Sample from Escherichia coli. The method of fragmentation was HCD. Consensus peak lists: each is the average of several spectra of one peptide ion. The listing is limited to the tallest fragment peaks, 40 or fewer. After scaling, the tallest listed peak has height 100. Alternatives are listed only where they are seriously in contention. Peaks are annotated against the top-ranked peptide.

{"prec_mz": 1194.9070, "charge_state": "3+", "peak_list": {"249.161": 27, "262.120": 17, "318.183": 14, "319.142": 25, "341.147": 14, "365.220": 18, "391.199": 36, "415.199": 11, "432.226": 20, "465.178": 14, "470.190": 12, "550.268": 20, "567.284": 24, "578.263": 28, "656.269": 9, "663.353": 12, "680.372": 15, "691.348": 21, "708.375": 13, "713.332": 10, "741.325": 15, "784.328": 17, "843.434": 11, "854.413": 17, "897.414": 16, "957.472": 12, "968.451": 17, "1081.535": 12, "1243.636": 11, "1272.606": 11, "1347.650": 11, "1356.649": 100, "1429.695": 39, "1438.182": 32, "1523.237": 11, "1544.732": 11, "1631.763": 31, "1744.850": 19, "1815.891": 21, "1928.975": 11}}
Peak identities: 365.220: y(3) +AFK, 567.284: y(5) +SD, 843.434: y(7) +YL, 957.472: y(8) +N, 1243.636: y(11) +TGK, 1429.695: y(13) +GE, 1544.732: y(14) +D, 1631.763: y(15) +S, 1744.850: y(16) +L, 1815.891: y(17) +A, 1928.975: y(18) +L, 1272.606: y(23)²⁺, 1356.649: y(25)²⁺ +PA, 1438.182: y(26)²⁺ +Y, 1523.237: y(28)²⁺ +GL, 391.199: b(3) +IYN, 708.375: b(6) +FGL, 1347.650: y(25)-H2O²⁺, 578.263: b(5)-NH3, 691.348: b(6)-NH3, 854.413: b(7)-NH3, 249.161: a(2), 680.372: a(6), 262.120: internal NF, 318.183: internal FGL, 319.142: internal NFG, 341.147: internal PAGD, 432.226: internal NFGL, 470.190: internal PAGDE, 656.269: internal PAGDEW
Possible sequences: {"IYNFGLYPAGDEWQLALSDGETGKNYLSDAFK": "almost certain"}
Matched intensity: 82%; Cleavages seen: 16 of 31